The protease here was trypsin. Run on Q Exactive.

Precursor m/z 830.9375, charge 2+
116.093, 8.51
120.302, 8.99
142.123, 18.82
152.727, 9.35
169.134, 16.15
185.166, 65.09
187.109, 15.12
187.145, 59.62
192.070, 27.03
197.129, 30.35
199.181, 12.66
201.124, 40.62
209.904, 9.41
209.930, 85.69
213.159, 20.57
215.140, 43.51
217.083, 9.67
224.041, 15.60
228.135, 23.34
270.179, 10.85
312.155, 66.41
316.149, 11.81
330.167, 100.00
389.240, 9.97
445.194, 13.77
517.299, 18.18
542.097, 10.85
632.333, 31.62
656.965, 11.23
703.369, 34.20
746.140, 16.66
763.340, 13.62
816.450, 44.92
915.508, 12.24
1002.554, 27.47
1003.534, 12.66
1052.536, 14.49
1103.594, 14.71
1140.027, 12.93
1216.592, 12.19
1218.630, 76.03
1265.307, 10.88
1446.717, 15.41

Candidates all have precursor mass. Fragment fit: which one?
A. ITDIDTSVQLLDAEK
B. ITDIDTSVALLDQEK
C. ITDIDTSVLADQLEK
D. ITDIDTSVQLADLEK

C, that is, ITDIDTSVLADQLEK. b and y ions that find a matching peak: 8 for A, 9 for B, 12 for C and 9 for D.

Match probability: 99%
Identified fragments: 330.167 is b3; 1218.630 is y11; 312.155 is b3-H2O; 185.166 is int(VL-CO); 187.145 is a2; 816.450 is y7; 215.140 is b2; 703.369 is y6; 632.333 is y5; 197.129 is b2-H2O; 1002.554 is y9; 213.159 is int(VL); 517.299 is y4; 1446.717 is y13; 187.109 is int(SV); 1103.594 is y10; 445.194 is int(TDID); 915.508 is y8; 389.240 is y3; 217.083 is int(TD)